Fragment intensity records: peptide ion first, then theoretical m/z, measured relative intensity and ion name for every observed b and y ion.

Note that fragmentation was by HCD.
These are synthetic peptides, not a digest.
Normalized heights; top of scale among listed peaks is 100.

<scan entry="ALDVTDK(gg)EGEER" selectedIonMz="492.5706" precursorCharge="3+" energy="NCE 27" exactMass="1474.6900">
<mz>175.119 185.128 300.155 304.162 399.224 431.207 433.204 488.720 490.226 500.271 539.244 588.778 615.298 619.268 646.292 702.834 861.406 976.433 1077.481</mz>
<h>8 41 25 16 2 19 5 17 53 2 100 29 1 42 99 13 17 21 27</h>
<label>"y1" "b2" "b3" "y2" "b4" "y6²⁺" "y3" "y7²⁺" "y4" "b5" "y8²⁺" "y9²⁺" "b6" "y5" "y10²⁺" "y11²⁺" "y6" "y7" "y8"</label>
</scan>

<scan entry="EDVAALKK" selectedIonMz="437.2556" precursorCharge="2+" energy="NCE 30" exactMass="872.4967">
<mz>147.113 245.077 265.687 275.208 315.221 344.145 372.734 388.292 459.329 486.219 530.366 629.434 727.398 744.461</mz>
<h>32 39 4 32 14 5 7 23 56 3 100 31 5 14</h>
<label>"y1" "b2" "y5²⁺" "y2" "y6²⁺" "b3" "y7²⁺" "y3" "y4" "b5" "y5" "y6" "b7" "y7"</label>
</scan>

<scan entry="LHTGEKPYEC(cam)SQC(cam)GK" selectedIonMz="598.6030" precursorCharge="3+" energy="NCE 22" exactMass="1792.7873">
<mz>251.150 352.198 528.261 564.726 579.255 628.774 721.806 739.286 772.329 1128.445</mz>
<h>54 7 2 5 2 4 14 4 100 4</h>
<label>"b2" "b3" "b9²⁺" "y9²⁺" "y5" "y10²⁺" "y12²⁺" "y6" "y13²⁺" "y9"</label>
</scan>

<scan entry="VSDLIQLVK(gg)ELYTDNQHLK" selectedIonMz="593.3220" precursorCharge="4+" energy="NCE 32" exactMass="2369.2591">
<mz>147.113 187.108 260.197 302.135 320.182 397.256 415.219 428.220 501.591 509.751 525.314 528.303 566.293 630.815 639.357 652.690 656.361 751.884 754.384 769.445 801.418 855.432 857.960 921.989 923.483 978.531 1018.495 1131.579 1260.622 1502.760</mz>
<h>13 28 21 25 6 12 25 14 4 18 7 12 10 5 40 7 21 72 34 18 40 100 54 42 6 25 83 35 37 13</h>
<label>"y1" "b2" "y2" "b3" "y5²⁺" "y3" "b4" "y7²⁺" "y11³⁺" "y8²⁺" "y4" "b5" "y9²⁺" "y10²⁺" "y5" "y15³⁺" "b6" "y11²⁺" "y6" "b7" "y12²⁺" "y7" "y13²⁺" "y14²⁺" "b15²⁺" "y15²⁺" "y8" "y9" "y10" "y11"</label>
</scan>

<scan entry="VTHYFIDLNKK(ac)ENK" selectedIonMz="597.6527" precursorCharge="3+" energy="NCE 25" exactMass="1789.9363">
<mz>147.113 201.123 261.156 338.182 344.703 458.267 560.304 572.322 645.856 727.388 765.901 795.917 846.441 876.425 1030.553</mz>
<h>11 20 11 20 4 60 20 11 36 84 18 100 20 27 9</h>
<label>"y1" "b2" "y2" "b3" "y5²⁺" "y7²⁺" "y4" "y9²⁺" "y10²⁺" "y11²⁺" "b12²⁺" "y12²⁺" "y13²⁺" "b7" "y8"</label>
</scan>

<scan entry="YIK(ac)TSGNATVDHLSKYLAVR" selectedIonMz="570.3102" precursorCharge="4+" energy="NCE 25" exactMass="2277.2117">
<mz>175.119 277.155 311.190 345.224 362.885 375.237 401.228 403.706 434.251 439.224 447.260 458.309 467.933 475.295 489.748 491.612 529.626 543.825 548.308 548.634 577.644 601.338 607.644 611.327 621.372 645.339 650.872 668.029 692.361 701.396 705.723 736.915 765.383 793.936 806.404 822.447 829.431 836.499 865.963 877.441 916.487 978.489</mz>
<h>2 20 5 11 2 1 1 6 3 11 22 11 16 1 4 12 4 12 8 6 11 22 3 30 9 2 56 100 8 76 5 30 1 6 16 11 4 5 19 6 9 1</h>
<label>"y1" "b2" "y5²⁺" "y3" "y9³⁺" "y6²⁺" "y10³⁺" "b7²⁺" "y11³⁺" "b8²⁺" "b3" "y4" "y12³⁺" "y8²⁺" "b9²⁺" "y13³⁺" "y14³⁺" "y9²⁺" "b4" "y15³⁺" "y16³⁺" "y10²⁺" "b16³⁺" "y17³⁺" "y5" "b17³⁺" "y11²⁺" "y18³⁺" "b6" "y12²⁺" "y19³⁺" "y13²⁺" "b14²⁺" "y14²⁺" "b7" "y15²⁺" "b15²⁺" "y7" "y16²⁺" "b8" "y17²⁺" "b9"</label>
</scan>

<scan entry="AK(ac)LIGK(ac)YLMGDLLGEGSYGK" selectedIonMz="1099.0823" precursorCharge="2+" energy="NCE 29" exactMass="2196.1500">
<mz>147.113 204.134 242.150 355.234 367.198 454.230 468.318 511.251 525.340 640.294 695.445 697.315 810.399 858.508 923.483 971.592 1038.510 1095.532 1102.633 1226.572 1274.681 1339.656 1387.765 1502.720 1672.825 1729.847 1842.931</mz>
<h>1 11 100 96 11 6 16 27 8 8 17 49 19 14 20 7 9 45 4 38 1 28 1 29 5 21 4</h>
<label>"y1" "y2" "b2" "b3" "y3" "y4" "b4" "y5" "b5" "y6" "b6" "y7" "y8" "b7" "y9" "b8" "y10" "y11" "b9" "y12" "b11" "y13" "b12" "y14" "y15" "y16" "y17"</label>
</scan>

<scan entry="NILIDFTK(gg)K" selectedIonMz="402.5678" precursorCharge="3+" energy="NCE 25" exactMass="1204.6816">
<mz>147.113 228.134 319.187 341.218 376.701 389.251 433.243 454.302 489.785 490.298 546.327 569.329 637.367 752.394 865.478</mz>
<h>4 29 4 10 5 14 16 2 8 27 3 3 27 100 17</h>
<label>"y1" "b2" "y4²⁺" "b3" "y5²⁺" "y2" "y6²⁺" "b4" "y7²⁺" "y3" "y8²⁺" "b5" "y4" "y5" "y6"</label>
</scan>

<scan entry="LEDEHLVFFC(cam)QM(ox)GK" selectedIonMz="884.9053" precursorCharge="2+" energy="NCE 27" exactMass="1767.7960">
<mz>147.113 204.134 243.134 351.170 358.161 624.262 639.259 641.807 706.328 709.824 737.346 763.842 786.327 836.415 933.396 983.483 1032.464 1130.552 1145.548 1282.607 1290.582 1418.641</mz>
<h>10 17 9 16 11 60 30 37 22 7 100 41 35 86 83 26 82 25 40 13 9 8</h>
<label>"y1" "y2" "b2" "y3" "b3" "b5" "y5" "y10²⁺" "y11²⁺" "b11²⁺" "b6" "y12²⁺" "y6" "b7" "y7" "b8" "y8" "b9" "y9" "y10" "b10" "b11"</label>
</scan>

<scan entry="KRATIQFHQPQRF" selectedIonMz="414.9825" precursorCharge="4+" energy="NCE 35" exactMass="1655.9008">
<mz>166.086 229.148 274.153 285.203 285.690 322.187 328.191 406.712 423.253 450.246 457.288 480.246 491.783 510.276 544.275 547.299 570.372 675.357 698.431 812.416 845.499</mz>
<h>3 2 11 2 2 10 2 14 3 12 5 4 11 2 2 100 3 24 5 8 6</h>
<label>"y1" "b4²⁺" "y4²⁺" "b2" "b5²⁺" "y2" "b8³⁺" "y6²⁺" "b7²⁺" "y3" "b4" "y7²⁺" "b8²⁺" "y12³⁺" "y8²⁺" "y4" "b5" "y5" "b6" "y6" "b7"</label>
</scan>

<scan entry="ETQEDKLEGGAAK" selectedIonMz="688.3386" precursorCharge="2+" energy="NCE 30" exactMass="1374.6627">
<mz>147.113 218.150 231.098 289.187 346.208 359.156 403.230 444.743 532.273 573.293 603.226 623.817 645.357 773.452 844.405 888.479 973.447 1017.521 1145.580 1158.527 1229.564</mz>
<h>84 54 9 8 11 18 57 12 55 64 11 100 55 50 16 65 20 79 30 16 11</h>
<label>"y1" "y2" "b2" "y3" "y4" "b3" "y5" "y9²⁺" "y6" "y11²⁺" "b5" "y12²⁺" "y7" "y8" "b7" "y9" "b8" "y10" "y11" "b11" "b12"</label>
</scan>

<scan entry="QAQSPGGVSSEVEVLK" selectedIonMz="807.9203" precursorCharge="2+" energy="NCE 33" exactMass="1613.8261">
<mz>147.113 200.103 260.197 328.162 359.265 415.194 488.308 569.268 587.376 600.827 644.343 716.419 725.358 803.451 812.390 890.483 989.551 1046.573 1103.594 1200.647 1287.679 1415.738</mz>
<h>32 51 38 71 19 23 20 1 18 63 12 7 3 13 1 46 7 14 24 100 33 4</h>
<label>"y1" "b2" "y2" "b3" "y3" "b4" "y4" "b6" "y5" "y12²⁺" "y13²⁺" "y6" "b8" "y7" "b9" "y8" "y9" "y10" "y11" "y12" "y13" "y14"</label>
</scan>

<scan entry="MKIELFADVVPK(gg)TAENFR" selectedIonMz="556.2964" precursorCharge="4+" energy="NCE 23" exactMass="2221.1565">
<mz>359.521 381.715 392.544 417.233 436.230 474.747 487.588 502.269 524.281 536.611 538.778 565.273 573.815 574.305 588.312 615.353 636.310 637.846 695.360 697.713 730.878 737.358 762.422 804.412 833.459 948.486 1047.554 1076.548</mz>
<h>2 3 1 3 2 7 3 2 6 2 100 3 2 2 25 6 2 6 13 2 11 2 6 1 2 8 8 5</h>
<label>"y8³⁺" "b6²⁺" "y9³⁺" "b7²⁺" "y3" "b8²⁺" "y12³⁺" "b4" "b9²⁺" "y13³⁺" "y8²⁺" "y4" "b10²⁺" "y14³⁺" "y9²⁺" "b5" "y5" "y10²⁺" "y11²⁺" "y17³⁺" "y12²⁺" "y6" "b6" "y13²⁺" "b7" "b8" "b9" "y8"</label>
</scan>

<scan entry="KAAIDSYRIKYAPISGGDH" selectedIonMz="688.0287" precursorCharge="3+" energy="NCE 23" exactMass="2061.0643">
<mz>156.077 690.885 839.913 931.973 954.005 967.492</mz>
<h>67 67 33 67 67 100</h>
<label>"y1" "b12²⁺" "y15²⁺" "y17²⁺" "b18²⁺" "y18²⁺"</label>
</scan>